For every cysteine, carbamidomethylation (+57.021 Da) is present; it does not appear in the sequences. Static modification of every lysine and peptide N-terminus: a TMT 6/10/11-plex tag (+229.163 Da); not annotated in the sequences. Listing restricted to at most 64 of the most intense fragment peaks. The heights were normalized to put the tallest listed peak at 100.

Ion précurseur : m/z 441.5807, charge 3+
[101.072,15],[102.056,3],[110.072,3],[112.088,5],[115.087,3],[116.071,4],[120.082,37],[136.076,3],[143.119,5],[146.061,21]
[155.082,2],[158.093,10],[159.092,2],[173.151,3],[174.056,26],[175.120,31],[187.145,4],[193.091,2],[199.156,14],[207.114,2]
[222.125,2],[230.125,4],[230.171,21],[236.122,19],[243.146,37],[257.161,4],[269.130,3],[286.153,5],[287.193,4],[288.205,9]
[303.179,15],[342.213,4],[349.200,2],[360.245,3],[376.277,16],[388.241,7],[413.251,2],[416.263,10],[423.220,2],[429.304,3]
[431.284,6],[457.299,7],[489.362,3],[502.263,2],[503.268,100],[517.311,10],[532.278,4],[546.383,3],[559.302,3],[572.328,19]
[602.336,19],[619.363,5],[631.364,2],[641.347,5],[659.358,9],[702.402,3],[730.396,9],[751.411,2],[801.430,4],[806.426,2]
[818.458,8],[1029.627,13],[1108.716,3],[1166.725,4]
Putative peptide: NIDSFTLGAR
Probability: 0.99
Close rivals: n/a
Mods: only the fixed ones
Theoretical neutral mass: 1321.7193 Da
Precursor mass error: +0.7 ppm
Taxon: Cupriavidus necator
Measured neutral mass: 1321.720 Da
Stretches of unproven order: N1-I2, G8-A9
Peaks accounted for: 112.088 [imm(R-NH3)], 120.082 [imm(F)], 158.093 [y(1)-NH3], 175.120 [y(1)], 230.171 [intact tag], 286.153 [y(3)-NH3], 303.179 [y(3)], 416.263 [y(4)], 429.304 [a(2)], 457.299 [b(2)], 517.311 [y(5)], 572.328 [b(3)], 631.364 [a(4)], 641.347 [b(4)-H2O], 659.358 [b(4)], 751.411 [y(7)], 806.426 [b(5)]

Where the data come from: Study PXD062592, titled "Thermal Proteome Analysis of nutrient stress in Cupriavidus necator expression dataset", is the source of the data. Sample source (organism): Cupriavidus necator H16. Experimental condition: strain: H16; material: cells. The proteins underwent trypsin digestion. The instrument used was Q Exactive. The peak lists were processed by MaxQuant, which moves fragments of known charge to their 1+ m/z.